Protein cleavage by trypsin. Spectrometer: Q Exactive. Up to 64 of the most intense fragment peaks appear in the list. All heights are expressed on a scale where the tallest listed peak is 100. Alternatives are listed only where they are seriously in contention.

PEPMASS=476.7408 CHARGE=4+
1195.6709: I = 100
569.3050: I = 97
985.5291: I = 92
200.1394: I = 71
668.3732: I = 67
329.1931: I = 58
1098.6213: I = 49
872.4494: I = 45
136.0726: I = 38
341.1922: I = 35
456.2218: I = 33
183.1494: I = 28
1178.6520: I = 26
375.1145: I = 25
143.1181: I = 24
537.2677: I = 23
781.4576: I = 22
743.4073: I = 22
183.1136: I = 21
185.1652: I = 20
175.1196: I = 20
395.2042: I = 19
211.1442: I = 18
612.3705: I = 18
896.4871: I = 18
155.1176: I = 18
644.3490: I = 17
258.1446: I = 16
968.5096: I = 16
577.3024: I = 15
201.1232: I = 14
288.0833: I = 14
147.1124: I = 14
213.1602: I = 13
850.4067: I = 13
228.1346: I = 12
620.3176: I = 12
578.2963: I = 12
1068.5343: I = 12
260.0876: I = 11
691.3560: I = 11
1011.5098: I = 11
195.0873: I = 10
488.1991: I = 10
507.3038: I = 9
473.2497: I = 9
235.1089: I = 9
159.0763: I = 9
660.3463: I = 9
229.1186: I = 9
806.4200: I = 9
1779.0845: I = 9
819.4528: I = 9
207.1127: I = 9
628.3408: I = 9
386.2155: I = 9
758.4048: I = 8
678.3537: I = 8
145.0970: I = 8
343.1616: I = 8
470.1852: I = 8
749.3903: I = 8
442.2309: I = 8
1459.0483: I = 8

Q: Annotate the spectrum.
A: 147.1124 (y1+) | 260.0876 (int(SGD)) | 288.0833 (int(GDD)) | 341.1922 (y3+) | 375.1145 (int(SGDD)) | 456.2218 (y4+) | 569.3050 (y5+) | 577.3024 (b5+) | 578.2963 (y11++) | 660.3463 (b6-H2O+) | 668.3732 (y6+) | 678.3537 (b6+) | 749.3903 (b7+) | 781.4576 (y7+) | 896.4871 (y8+) | 1011.5098 (y9+) | 1068.5343 (y10+)

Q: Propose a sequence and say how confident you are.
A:
1. YKGEVTASGDDLVIDGHK (almost certain)